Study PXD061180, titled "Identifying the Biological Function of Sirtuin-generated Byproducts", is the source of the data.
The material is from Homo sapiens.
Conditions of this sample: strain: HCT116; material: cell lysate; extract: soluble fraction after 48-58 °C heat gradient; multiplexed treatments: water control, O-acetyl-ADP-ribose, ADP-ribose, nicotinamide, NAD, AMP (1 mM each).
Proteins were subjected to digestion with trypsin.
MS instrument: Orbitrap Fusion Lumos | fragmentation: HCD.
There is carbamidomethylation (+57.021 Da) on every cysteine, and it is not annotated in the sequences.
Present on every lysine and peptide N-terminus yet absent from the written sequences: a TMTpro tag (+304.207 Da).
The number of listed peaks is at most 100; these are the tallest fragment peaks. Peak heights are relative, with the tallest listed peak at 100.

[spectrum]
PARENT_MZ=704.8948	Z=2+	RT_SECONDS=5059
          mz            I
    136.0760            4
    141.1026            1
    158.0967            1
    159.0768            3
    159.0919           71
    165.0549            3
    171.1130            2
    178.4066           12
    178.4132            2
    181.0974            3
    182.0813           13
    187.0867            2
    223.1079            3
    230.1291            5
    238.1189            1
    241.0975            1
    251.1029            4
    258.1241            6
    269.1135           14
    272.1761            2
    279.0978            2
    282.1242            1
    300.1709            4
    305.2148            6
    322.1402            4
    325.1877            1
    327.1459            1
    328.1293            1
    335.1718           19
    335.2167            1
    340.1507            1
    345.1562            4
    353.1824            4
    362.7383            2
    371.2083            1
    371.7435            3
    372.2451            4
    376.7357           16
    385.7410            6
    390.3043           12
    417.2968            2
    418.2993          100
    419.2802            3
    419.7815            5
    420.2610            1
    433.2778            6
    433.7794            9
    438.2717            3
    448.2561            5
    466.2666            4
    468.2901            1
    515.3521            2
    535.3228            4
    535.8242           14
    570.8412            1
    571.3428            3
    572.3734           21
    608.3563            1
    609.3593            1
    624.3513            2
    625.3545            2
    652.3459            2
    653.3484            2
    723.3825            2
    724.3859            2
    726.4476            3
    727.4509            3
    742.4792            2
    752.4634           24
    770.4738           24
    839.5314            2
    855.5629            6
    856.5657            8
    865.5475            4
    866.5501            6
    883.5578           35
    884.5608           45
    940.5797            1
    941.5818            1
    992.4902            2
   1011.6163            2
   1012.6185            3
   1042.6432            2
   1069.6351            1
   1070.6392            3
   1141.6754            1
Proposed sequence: LPGPTLWASY
ID confidence: 99%
Calculated mass: 1407.7723 Da
Precursor mass error: +2.0 ppm
Explained intensity: 61%
Bond coverage: 8 of 9
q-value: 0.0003
Measured neutral mass: 1407.775 Da
Cleavage: one end was not made by the enzyme
Stretches of unproven order: P4-T5
Fragment matches: imm(Y) at 136.0760 | int(AS) at 159.0768 | imm(W) at 159.0919 | y1 at 182.0813 | int(WA-CO) at 230.1291 | y2-H2O at 251.1029 | int(WA) at 258.1241 | y2 at 269.1135 | int(LW-CO) at 272.1761 | int(LW) at 300.1709 | cleaved tag at 305.2148 | y3-H2O at 322.1402 | int(WAS-H2O) at 327.1459 | y3 at 340.1507 | int(WAS) at 345.1562 | int(PGPT) at 353.1824 | int(LWA) at 371.2083 | a1 at 390.3043 | b1 at 418.2993 | int(PGPTL) at 466.2666 | b2 at 515.3521 | b3 at 572.3734 | int(PGPTLW) at 652.3459 | a5 at 742.4792 | b5-H2O at 752.4634 | b5 at 770.4738 | a6 at 855.5629 | b6-H2O at 865.5475 | b6 at 883.5578 | b7 at 1069.6351